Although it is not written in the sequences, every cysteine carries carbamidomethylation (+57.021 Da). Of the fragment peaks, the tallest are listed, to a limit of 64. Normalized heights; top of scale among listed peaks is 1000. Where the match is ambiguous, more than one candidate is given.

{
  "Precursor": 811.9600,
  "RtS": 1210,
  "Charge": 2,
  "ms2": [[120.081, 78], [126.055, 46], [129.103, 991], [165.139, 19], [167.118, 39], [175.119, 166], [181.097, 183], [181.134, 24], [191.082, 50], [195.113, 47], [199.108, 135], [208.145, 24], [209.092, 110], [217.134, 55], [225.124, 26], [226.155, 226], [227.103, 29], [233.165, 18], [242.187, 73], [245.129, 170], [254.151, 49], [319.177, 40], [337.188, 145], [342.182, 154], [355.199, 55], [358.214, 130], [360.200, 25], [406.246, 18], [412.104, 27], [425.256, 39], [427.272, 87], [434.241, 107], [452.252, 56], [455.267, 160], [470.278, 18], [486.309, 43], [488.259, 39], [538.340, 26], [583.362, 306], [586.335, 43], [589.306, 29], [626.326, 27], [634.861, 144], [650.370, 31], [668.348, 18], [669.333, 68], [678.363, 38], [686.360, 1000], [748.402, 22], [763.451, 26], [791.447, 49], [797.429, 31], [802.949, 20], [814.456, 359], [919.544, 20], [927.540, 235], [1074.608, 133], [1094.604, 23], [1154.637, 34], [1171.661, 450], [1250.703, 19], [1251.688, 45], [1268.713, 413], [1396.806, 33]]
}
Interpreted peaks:
mz,ion
175.12,y1 +R
360.20,y3 +GQ
488.26,y5 +GA
589.31,y6 +T
686.36,y7 +P
814.46,y8 +K
927.54,y9 +L
1074.61,y10 +F
1171.66,y11 +P
586.34,y11^2+
1268.71,y12 +P
634.86,y12^2+
1396.81,y13 +K
227.10,b2 +EP
355.20,b3 +K
452.25,b4 +P
668.35,y7-18
669.33,y7-17
797.43,y8-17
455.27,y9-18^2+
1154.64,y11-17
1250.70,y12-18
1251.69,y12-17
209.09,b2-18
337.19,b3-18
434.24,b4-18
678.36,b6-18
791.45,b7-18
919.54,b8-18
199.11,a2
802.95,parent-18^2+
167.12,int(PP-28)
195.11,int(PP)
217.13,int(PF-28)
226.16,int(PK)
242.19,int(LK)
245.13,int(PF)
342.18,int(PPF)
358.21,int(PFL)
470.28,int(KPPF)
486.31,int(PFLK)
583.36,int(PPFLK)
120.08,Imm-F
Suggested sequence: EPKPPFLKPTGAGQR
Estimated confidence: 0.99
Precursor mass error: +7.0 ppm | Matched intensity: 76% | Source protein: FYN-binding protein 1 (FYB1, O15117) | Protein positions: 77-91 | Species: Homo sapiens | Neutral mass: 1621.905 Da | Order not shown by the fragments: E1-P2, G11-A12, G13-Q14

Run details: Material from Homo sapiens was analysed. Recorded for this sample: clinical group: histologically normal; time: adult; material: platelets; extract: basic reversed-phase peptide fractionation; method: basic reversed-phase fractionation, LTQ Orbitrap Velos; fraction: 10. Peptides were produced with trypsin as the protease. Peptide fragmentation: HCD.